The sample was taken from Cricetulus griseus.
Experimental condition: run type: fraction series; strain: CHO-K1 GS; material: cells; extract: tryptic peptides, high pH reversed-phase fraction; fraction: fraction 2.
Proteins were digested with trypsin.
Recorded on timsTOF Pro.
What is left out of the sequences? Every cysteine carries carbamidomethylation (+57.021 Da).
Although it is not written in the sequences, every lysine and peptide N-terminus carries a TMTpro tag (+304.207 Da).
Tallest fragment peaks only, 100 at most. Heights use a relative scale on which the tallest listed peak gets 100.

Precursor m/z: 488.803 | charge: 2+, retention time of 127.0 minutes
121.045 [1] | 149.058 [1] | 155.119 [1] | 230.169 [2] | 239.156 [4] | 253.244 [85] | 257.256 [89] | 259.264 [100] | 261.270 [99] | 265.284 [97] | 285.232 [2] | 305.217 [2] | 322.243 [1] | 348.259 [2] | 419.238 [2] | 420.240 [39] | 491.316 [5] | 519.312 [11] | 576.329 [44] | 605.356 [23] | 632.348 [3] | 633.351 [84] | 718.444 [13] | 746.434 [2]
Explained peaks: b(1) 420.240, b(2) 519.312, b(3) 576.329, b(4) 633.351, b(5) 746.434, a(2) 491.316, a(4) 605.356, a(5) 718.444
Candidate: DVGGIVL
Certainty: 95%
Competing matches: none in contention
Modified residues: only the fixed ones; Calculated mass: 975.5925 Da; Matched intensity: 31%; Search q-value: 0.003; Cleavage: one end was not made by the enzyme